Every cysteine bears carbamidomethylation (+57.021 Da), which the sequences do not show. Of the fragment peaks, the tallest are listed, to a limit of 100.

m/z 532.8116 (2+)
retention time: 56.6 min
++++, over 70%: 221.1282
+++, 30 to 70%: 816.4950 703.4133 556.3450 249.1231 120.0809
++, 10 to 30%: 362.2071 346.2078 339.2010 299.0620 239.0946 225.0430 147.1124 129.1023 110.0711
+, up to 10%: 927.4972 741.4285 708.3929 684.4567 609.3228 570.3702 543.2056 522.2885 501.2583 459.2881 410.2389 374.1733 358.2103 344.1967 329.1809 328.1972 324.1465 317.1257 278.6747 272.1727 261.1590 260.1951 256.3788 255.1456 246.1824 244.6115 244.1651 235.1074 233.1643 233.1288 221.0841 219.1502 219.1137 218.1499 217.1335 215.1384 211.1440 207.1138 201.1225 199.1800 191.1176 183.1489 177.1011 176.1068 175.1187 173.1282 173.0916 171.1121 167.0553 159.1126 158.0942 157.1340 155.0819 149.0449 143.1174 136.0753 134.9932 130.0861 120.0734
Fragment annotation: 120.0809 [imm F]; 129.1023 [y1-H2O]; 130.0861 [y1-NH3]; 147.1124 [y1]; 183.1489 [PI-CO internal]; 201.1225 [y2-NH3]; 211.1440 [PI internal]; 218.1499 [y2]; 221.1282 [a2]; 233.1643 [FL-CO internal]; 249.1231 [b2]; 261.1590 [FL internal]; 278.6747 [y5 2+]; 328.1972 [y3-H2O]; 329.1809 [y3-NH3]; 339.2010 [PIQ internal]; 344.1967 [b3-H2O]; 346.2078 [y3]; 358.2103 [LFP internal]; 362.2071 [b3]; 410.2389 [PIQA internal]; 459.2881 [y4]; 556.3450 [y5]; 703.4133 [y6]; 816.4950 [y7]
First choice: TFLFPIQAK (prob. 0.99)
Modifications: none; Molecular formula: C53H81N11O12; Calculated monoisotopic mass: 1063.6066 Da; Protein: Nucleolar RNA helicase 2 (DDX21, Q9NR30); Species: Homo sapiens; Neutral mass: 1063.609 Da; Order not shown by the fragments: T1-F2

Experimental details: Organism(s): Homo sapiens. Fragmentation method: HCD.